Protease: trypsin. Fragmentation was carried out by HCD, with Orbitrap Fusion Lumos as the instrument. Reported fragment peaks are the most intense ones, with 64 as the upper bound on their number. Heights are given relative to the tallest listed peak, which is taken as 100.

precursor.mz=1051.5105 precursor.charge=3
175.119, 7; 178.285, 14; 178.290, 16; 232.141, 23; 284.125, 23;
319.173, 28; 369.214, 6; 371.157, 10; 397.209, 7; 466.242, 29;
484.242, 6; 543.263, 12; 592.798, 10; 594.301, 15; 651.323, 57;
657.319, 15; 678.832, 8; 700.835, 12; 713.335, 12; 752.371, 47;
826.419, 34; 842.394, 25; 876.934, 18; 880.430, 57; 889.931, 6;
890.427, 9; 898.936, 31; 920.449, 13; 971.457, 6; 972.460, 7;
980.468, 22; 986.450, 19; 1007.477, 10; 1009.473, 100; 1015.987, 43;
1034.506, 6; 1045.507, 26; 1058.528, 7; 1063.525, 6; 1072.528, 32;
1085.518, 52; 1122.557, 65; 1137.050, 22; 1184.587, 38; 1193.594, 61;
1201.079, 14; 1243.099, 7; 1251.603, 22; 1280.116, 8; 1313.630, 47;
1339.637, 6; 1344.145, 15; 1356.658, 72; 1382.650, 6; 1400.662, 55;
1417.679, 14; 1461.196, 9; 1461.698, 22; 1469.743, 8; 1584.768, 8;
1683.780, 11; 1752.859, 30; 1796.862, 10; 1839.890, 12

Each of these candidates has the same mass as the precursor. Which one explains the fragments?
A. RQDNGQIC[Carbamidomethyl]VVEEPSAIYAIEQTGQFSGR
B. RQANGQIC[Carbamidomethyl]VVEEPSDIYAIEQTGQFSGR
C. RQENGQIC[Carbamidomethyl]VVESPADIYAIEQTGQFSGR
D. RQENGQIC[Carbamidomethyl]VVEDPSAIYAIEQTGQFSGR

Option C.

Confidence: 99%
Fragment ions:
175.119 → y1
232.141 → y2
284.125 → int PAD
319.173 → y3
371.157 → int SPAD
397.209 → int PADI
466.242 → y4
543.263 → b9++
592.798 → b10++
594.301 → y5
651.323 → y6
657.319 → b11++
678.832 → y12++
700.835 → b12++
713.335 → b6
752.371 → y7
826.419 → b7
842.394 → b15++
876.934 → y16++
880.430 → y8
889.931 → b16-H2O++
890.427 → b16-NH3++
898.936 → b16++
920.449 → y17++
971.457 → b17-H2O++
980.468 → b17++
986.450 → b8
1007.477 → b18-NH3++
1009.473 → y9
1015.987 → b18++
1034.506 → y19++
1045.507 → precursor-H2O+++
1063.525 → b19-H2O++
1072.528 → b19++
1085.518 → b9
1122.557 → y10
1137.050 → b20++
1184.587 → b10
1193.594 → y11
1201.079 → b21++
1243.099 → b22-NH3++
1251.603 → b22++
1280.116 → b23++
1313.630 → b11
1339.637 → y12-NH3
1344.145 → b24++
1356.658 → y12
1382.650 → b12-H2O
1400.662 → b12
1417.679 → b25++
1461.196 → b26++
1461.698 → b26++ iso1
1469.743 → y13
1584.768 → y14
1683.780 → b15
1752.859 → y16
1796.862 → b16
1839.890 → y17